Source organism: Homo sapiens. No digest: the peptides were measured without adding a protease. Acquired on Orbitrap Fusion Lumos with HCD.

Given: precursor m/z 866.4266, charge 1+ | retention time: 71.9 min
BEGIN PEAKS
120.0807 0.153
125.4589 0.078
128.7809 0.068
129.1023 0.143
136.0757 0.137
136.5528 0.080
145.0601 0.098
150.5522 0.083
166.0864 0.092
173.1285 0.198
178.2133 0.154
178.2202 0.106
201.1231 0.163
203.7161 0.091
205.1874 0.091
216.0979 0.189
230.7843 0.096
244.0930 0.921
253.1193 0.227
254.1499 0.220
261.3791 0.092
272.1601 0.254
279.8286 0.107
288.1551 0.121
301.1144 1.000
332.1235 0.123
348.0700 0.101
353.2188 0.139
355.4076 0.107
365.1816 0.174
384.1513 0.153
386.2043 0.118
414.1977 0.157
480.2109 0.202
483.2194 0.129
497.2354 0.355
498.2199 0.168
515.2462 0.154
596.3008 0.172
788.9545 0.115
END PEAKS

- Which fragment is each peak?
  166.0864 -> y1 +F; 253.1193 -> y2 +S; 244.0930 -> b2 +NE; 301.1144 -> b3 +G; 414.1977 -> b4 +L; 515.2462 -> b5 +T; 497.2354 -> b5-H2O; 498.2199 -> b5-NH3; 596.3008 -> b6-H2O; 216.0979 -> a2; 386.2043 -> a4; 173.1285 -> int(TV-CO); 201.1231 -> int(TV); 254.1499 -> int(GLT-H2O); 272.1601 -> int(GLT); 288.1551 -> int(TVS); 120.0807 -> imm F

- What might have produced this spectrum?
  NEGLTVSF - confident, 99%

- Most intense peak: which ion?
  m/z: 301.1144 | Ion: b3 | Description: the first 3 residues (NEG), charge 1+